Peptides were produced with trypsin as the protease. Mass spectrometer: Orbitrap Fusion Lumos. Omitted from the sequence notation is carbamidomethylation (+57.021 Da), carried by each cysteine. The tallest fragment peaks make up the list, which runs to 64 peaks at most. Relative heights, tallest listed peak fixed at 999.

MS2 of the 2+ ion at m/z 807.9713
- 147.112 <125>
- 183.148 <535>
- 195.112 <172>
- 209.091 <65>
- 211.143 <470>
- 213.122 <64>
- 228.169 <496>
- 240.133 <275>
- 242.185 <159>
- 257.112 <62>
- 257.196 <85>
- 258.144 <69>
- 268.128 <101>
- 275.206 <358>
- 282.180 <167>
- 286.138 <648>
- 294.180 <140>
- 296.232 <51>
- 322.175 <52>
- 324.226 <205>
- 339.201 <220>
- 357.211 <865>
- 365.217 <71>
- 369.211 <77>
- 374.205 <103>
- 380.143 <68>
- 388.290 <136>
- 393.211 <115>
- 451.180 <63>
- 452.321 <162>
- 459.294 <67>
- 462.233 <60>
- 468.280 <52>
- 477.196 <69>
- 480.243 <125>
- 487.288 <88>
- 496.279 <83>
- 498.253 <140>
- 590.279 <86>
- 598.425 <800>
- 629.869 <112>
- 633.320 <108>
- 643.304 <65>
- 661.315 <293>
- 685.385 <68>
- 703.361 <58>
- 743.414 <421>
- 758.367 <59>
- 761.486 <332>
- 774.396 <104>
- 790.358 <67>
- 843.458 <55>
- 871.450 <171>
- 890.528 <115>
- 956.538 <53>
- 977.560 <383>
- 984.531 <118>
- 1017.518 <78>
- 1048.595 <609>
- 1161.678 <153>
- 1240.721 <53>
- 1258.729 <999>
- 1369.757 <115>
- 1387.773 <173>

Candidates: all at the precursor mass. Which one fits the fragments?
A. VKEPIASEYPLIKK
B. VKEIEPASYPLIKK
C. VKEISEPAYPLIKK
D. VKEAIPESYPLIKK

The answer is VKEPIASEYPLIKK, option A.

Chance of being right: 0.99
Assignments: 147.112 is y1 | 275.206 is y2 | 388.290 is y3 | 598.425 is y5 | 761.486 is y6 | 890.528 is y7 | 977.560 is y8 | 1048.595 is y9 | 1161.678 is y10 | 1258.729 is y11 | 629.869 is y11(2+) | 1387.773 is y12 | 228.169 is b2 | 357.211 is b3 | 1017.518 is b9 | 257.196 is y2-H2O | 1240.721 is y11-H2O | 1369.757 is y12-H2O | 685.385 is y12-H2O(2+) | 211.143 is b2-NH3 | 339.201 is b3-H2O | 240.133 is int KE-H2O | 242.185 is int IK | 258.144 is int KE | 282.180 is int PIA | 324.226 is int PLI | 369.211 is int PIAS | 374.205 is int YPL | 380.143 is int SEY | 451.180 is int ASEY | 452.321 is int PLIK | 468.280 is int KEPI | 477.196 is int SEYP | 487.288 is int YPLI | 498.253 is int PIASE | 661.315 is int PIASEY